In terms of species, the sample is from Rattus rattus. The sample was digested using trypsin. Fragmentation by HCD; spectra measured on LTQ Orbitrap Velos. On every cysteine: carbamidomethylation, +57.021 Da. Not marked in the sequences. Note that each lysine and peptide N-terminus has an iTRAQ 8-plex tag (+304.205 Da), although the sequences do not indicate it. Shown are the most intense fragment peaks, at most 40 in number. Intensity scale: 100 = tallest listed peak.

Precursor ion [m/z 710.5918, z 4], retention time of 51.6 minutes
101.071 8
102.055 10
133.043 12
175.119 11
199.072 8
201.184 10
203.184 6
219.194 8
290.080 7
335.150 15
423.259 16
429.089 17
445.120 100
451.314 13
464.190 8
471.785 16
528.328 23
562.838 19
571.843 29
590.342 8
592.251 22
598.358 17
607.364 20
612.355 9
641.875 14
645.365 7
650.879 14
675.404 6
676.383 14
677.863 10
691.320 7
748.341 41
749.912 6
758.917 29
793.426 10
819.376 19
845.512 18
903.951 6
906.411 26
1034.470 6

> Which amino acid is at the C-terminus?
R, arginine.

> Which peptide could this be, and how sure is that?
VRDGLPLSASTDCEQSAGVQECR
Certainty: 99%

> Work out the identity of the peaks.
101.071 (imm(Q)) | 102.055 (imm(E)) | 133.043 (imm(C(cam))) | 175.119 (y1) | 290.080 (int. CE) | 335.150 (y2) | 423.259 (b5^2+) | 464.190 (y3) | 471.785 (b6^2+) | 528.328 (b7^2+) | 562.838 (b8-H2O^2+) | 571.843 (b8^2+) | 592.251 (y4) | 598.358 (b9-H2O^2+) | 607.364 (b9^2+) | 641.875 (b10-H2O^2+) | 650.879 (b10^2+) | 675.404 (b3) | 691.320 (y5) | 748.341 (y6) | 749.912 (b12-H2O^2+) | 758.917 (b12^2+) | 819.376 (y7) | 845.512 (b5) | 906.411 (y8) | 1034.470 (y9)

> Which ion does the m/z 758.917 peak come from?
The signal at m/z 758.917 is annotated b12^2+: the first 12 residues (VRDGLPLSASTD), charge 2+.

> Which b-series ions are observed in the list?
b3, b5, b6, b7, b8, b9, b10 and b12.